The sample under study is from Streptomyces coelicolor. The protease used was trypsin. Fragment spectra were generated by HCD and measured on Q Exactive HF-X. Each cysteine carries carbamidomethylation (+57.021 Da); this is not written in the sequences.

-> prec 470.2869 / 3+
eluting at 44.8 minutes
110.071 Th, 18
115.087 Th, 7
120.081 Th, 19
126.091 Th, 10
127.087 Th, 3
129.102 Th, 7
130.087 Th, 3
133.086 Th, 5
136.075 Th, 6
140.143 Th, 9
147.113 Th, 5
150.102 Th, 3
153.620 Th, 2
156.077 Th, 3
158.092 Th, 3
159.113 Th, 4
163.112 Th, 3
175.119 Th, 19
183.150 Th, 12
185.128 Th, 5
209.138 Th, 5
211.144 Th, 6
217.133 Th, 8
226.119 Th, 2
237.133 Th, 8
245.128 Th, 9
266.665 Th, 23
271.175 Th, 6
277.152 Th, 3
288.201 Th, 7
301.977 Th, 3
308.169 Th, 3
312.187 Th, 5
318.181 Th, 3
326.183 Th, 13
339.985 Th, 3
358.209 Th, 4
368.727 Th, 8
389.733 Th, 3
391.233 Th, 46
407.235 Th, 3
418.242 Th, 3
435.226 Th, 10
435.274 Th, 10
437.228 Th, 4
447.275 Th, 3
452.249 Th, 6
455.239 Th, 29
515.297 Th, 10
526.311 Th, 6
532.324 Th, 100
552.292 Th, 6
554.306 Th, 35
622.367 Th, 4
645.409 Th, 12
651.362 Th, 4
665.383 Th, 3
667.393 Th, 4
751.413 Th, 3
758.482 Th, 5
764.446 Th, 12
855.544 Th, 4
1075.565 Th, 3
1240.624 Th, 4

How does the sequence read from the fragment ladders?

At charge 3+, a precursor m/z of 470.2869 gives a neutral mass of 1407.839 Da.

For the y series, read from the C-terminus and start from water plus a proton (19.018):
y1 175.119: +156.101 = R
y2 288.201: +113.082 = L/I
y3 435.274: +147.073 = F
y4 532.324: +97.050 = P
y5 645.409: +113.085 = L/I
y6 758.482: +113.073 = L/I
y7 855.544: +97.062 = P
Remaining mass between the last y ion and MH+: 553.30 = an unassigned stretch

b series from the N-terminal end, starting value H+ (1.007):
b? 318.181: +317.174 = an unassigned stretch
b? 455.239: +137.058 = H
b? 554.306: +99.067 = V
b? 651.362: +97.056 = P
b? 764.446: +113.084 = L/I

Together the steps give [gap 317.174]HVPLLPFLR, with each open stretch written as its mass. L stands for leucine or isoleucine, which have the same mass.

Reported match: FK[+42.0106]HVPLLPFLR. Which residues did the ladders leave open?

The gap of 317.174 is FK[+42.0106], calculated 317.174.
Peptide mass: 1407.839 Da (calculated).

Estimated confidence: near certain, 98%
Labelled peaks:
y4: 532.324
b4: 554.306
b3: 455.239
y4(2+): 266.665
imm. F: 120.081
y1: 175.119
imm. H: 110.071
b5(2+): 326.183
b6: 764.446
internal PL-CO: 183.150
y5: 645.409
imm. K(ac)-NH3: 126.091
y3: 435.274
y4-NH3: 515.297
internal PF: 245.128
internal HV: 237.133
internal PF-CO: 217.133
y2: 288.201
internal PL: 211.144
y2-NH3: 271.175
a4: 526.311
internal HV-CO: 209.138
y6: 758.482
y7: 855.544
internal LPF: 358.209
b3-H2O: 437.228
b5: 651.362
y1-NH3: 158.092
y3-NH3: 418.242
b2: 318.181
internal K[+42.0106]H: 308.169